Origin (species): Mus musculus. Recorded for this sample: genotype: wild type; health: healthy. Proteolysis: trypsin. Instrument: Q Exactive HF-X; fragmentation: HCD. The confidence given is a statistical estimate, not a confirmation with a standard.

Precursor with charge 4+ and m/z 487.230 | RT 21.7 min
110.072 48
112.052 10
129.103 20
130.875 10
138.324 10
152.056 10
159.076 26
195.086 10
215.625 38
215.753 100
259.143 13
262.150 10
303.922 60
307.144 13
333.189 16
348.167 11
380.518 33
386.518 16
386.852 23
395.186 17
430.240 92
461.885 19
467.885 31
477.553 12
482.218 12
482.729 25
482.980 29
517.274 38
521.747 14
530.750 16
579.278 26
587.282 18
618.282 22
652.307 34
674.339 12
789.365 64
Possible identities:
1) DAPRPDHPPHDGHSPASR (confidence 99%)
Modified residues: none | Monoisotopic mass: 1944.8939 Da | Bonds covered: 10 of 17 | Protein match: pre-mRNA 3' end processing protein WDR33 (Wdr33, Q8K4P0)
Fragment annotation: 110.072 is Imm-H, 159.076 is a2, 195.086 is internal GH, 215.625 is y4^2, 259.143 is y5^2, 262.150 is y2, 333.189 is y3, 386.518 is y11^3, 386.852 is y11^3 isotope, 395.186 is b7^2, 430.240 is y4, 482.218 is y9^2, 482.729 is prec-H2O^4, 482.980 is prec-NH3^4, 517.274 is y5, 521.747 is y10-H2O^2, 530.750 is y10^2, 579.278 is y11^2, 587.282 is y16^3, 618.282 is b11^2, 652.307 is b6, 789.365 is b7